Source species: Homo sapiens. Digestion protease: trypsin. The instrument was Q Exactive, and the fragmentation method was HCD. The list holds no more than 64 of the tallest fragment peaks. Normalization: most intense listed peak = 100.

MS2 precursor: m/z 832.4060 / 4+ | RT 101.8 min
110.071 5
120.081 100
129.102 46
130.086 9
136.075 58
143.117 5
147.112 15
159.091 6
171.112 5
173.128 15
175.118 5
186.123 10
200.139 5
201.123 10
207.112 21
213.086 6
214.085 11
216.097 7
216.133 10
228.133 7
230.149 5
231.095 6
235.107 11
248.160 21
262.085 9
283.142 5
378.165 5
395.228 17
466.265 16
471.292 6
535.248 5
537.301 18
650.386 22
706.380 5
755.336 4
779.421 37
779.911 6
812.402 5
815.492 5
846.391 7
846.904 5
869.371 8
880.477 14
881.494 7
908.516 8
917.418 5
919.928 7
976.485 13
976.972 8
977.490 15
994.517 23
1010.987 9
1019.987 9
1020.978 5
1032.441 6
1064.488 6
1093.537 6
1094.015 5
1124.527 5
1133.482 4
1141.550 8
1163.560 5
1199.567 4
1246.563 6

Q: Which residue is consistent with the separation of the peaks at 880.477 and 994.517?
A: The spacing comes out at 114.040. That corresponds to asparagine (N), residue mass 114.043.

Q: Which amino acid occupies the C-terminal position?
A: K (lysine).

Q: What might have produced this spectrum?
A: YAGKDGYNYTLSKTEFLSFM(ox)NTELAAFTK
How sure: secure

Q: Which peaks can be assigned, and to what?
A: 120.081 = imm F, 129.102 = y1-H2O, 130.086 = y1-NH3, 136.075 = imm Y, 147.112 = y1, 173.128 = int LS-CO, 186.123 = int GK, 201.123 = int LS, 207.112 = a2, 213.086 = int TE-H2O, 216.097 = int NT, 216.133 = int SK, 230.149 = y2-H2O, 231.095 = int TE, 235.107 = b2, 248.160 = y2, 262.085 = int M(ox)N, 378.165 = b7(2+), 395.228 = y3, 466.265 = y4, 535.248 = b5, 537.301 = y5, 650.386 = y6, 755.336 = b7, 779.421 = y7, 846.391 = b15(2+), 869.371 = b8, 880.477 = y8, 919.928 = b16(2+), 976.485 = b17(2+), 977.490 = y9-NH3, 994.517 = y9, 1010.987 = b18-H2O(2+), 1019.987 = b18(2+), 1032.441 = b9, 1093.537 = b19(2+), 1124.527 = y10-NH3, 1133.482 = b10, 1141.550 = y10, 1246.563 = b11

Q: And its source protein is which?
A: Protein S100-A11 (S100A11, P31949), residues 24 to 52.

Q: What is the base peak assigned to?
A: At m/z 120.081 the ion is imm F, which denotes the immonium ion of phenylalanine.

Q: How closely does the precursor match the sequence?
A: Since the calculated m/z is 832.4036, the error works out to +2.9 ppm.

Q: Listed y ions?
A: y1, y2, y3, y4, y5, y6, y7, y8, y9 and y10.